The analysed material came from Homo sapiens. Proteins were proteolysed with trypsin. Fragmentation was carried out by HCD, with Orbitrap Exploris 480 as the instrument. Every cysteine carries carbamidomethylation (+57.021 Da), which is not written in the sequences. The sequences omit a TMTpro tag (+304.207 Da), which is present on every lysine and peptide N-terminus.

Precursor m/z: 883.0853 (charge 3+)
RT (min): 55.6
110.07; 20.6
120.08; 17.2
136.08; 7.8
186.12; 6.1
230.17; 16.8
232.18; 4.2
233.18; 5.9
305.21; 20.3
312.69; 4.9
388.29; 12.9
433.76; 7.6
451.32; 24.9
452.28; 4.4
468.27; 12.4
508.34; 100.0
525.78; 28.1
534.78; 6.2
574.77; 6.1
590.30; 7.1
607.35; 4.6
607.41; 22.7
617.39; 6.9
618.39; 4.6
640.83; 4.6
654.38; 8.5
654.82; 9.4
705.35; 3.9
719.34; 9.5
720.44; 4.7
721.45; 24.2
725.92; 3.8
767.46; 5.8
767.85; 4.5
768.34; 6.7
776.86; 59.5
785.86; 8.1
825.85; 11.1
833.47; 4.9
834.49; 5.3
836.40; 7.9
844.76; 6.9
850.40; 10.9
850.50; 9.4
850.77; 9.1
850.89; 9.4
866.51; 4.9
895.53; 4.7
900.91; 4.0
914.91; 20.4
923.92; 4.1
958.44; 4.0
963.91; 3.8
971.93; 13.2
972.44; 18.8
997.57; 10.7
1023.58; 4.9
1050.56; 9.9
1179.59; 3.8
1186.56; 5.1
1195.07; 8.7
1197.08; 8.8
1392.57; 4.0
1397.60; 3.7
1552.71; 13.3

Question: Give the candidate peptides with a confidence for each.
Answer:
- YRIES(ph)DEEEDFENVGK - firm, 99%

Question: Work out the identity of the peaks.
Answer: 120.08 is imm. F, 136.08 is imm. Y, 305.21 is cleaved tag, 312.69 is b2^2+, 433.76 is b4^2+, 451.32 is y1, 508.34 is y2, 525.78 is b6-98^2+, 574.77 is b6^2+, 590.30 is b7-98^2+, 607.35 is b2-17, 607.41 is y3, 654.82 is b8-98^2+, 719.34 is b9-98^2+, 720.44 is b3-17, 721.45 is y4, 776.86 is b10-98^2+, 825.85 is b10^2+, 833.47 is y5-17, 850.40 is b11-98^2+, 850.50 is y5, 866.51 is b4, 914.91 is b12-98^2+, 963.91 is b12^2+, 971.93 is b13-98^2+, 972.44 is b13-98^2+ 13C, 997.57 is y6, 1050.56 is b6-98, 1179.59 is b7-98, 1552.71 is b10-98